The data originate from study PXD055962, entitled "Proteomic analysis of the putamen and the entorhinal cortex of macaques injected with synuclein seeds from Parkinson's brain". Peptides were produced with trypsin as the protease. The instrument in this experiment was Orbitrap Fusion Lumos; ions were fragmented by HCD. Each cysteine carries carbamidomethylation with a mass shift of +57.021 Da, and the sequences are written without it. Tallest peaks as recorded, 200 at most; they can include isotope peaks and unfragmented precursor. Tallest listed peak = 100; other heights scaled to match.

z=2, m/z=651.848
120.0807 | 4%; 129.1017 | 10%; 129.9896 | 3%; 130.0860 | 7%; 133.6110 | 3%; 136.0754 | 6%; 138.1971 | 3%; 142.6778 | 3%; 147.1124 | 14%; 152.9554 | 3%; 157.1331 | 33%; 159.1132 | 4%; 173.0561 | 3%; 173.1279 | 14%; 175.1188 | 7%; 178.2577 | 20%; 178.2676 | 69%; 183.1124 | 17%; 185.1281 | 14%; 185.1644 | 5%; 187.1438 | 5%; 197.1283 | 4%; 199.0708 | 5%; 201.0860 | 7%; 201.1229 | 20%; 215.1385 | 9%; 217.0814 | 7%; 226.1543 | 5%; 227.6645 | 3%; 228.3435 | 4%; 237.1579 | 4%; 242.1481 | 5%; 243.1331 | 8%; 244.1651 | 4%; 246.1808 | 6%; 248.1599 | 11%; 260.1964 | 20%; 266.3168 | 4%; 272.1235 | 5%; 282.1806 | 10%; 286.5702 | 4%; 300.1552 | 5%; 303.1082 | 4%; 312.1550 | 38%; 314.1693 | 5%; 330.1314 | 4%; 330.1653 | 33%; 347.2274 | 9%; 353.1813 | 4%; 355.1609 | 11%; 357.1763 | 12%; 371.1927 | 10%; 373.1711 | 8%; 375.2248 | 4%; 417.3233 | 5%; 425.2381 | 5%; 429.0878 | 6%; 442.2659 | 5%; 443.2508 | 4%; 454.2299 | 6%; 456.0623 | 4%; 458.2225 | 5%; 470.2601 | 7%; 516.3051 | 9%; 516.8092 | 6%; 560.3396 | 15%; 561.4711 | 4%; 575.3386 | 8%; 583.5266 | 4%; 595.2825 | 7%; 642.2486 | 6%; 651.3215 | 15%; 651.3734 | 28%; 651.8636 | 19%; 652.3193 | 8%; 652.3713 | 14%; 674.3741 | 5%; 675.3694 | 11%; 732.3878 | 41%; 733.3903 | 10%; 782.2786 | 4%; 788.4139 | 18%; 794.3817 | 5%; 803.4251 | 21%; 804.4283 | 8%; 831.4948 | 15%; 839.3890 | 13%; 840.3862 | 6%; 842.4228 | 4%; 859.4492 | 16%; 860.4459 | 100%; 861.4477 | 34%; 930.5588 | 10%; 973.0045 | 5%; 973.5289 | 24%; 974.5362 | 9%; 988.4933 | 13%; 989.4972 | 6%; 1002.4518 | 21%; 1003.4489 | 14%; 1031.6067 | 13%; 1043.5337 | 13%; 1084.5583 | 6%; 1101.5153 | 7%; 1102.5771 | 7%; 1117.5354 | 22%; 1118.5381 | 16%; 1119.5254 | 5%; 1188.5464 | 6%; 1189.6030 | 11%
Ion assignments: 860.4459: y10; 732.3878: y8; 312.1550: b3-H2O; 861.4477: y10 13C; 330.1653: b3; 973.5289: y11; 803.4251: y9; 201.1229: b2; 183.1124: b2-H2O; 560.3396: y6; 173.1279: a2; 147.1124: y1; 839.3890: b10-H2O; 675.3694: y7; 1189.6030: y13; 248.1599: y2; 129.1017: y1-H2O; 371.1927: internal-ELGA; 733.3903: y8 13C; 974.5362: y11 13C; 215.1385: internal-EL-CO; 347.2274: y3; 243.1331: internal-EL; 804.4283: y9 13C; 217.0814: internal-SE; 1102.5771: y12; 130.0860: y1-NH3; 1084.5583: y12-H2O; 840.3862: b10-H2O 13C; 300.1552: internal-ELG; 199.0708: internal-SE-H2O; 425.2381: b4-H2O; 242.1481: internal-LGA; 443.2508: b4; 173.0561: internal-GN[Deamidated]
Sequences that fit:
1. ISELGAGN[Deamidated]GGVVTK 98%
Elemental formula: C55H95N15O21 | Calculated monoisotopic mass: 1301.6827 Da | Share of listed intensity explained: 44% | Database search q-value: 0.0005 | Protein: Dual specificity mitogen-activated protein kinase kinase 2 (MAP2K2, A0A0A0MWB2) | Residues: 75-88 | Measured neutral mass: 1301.681 Da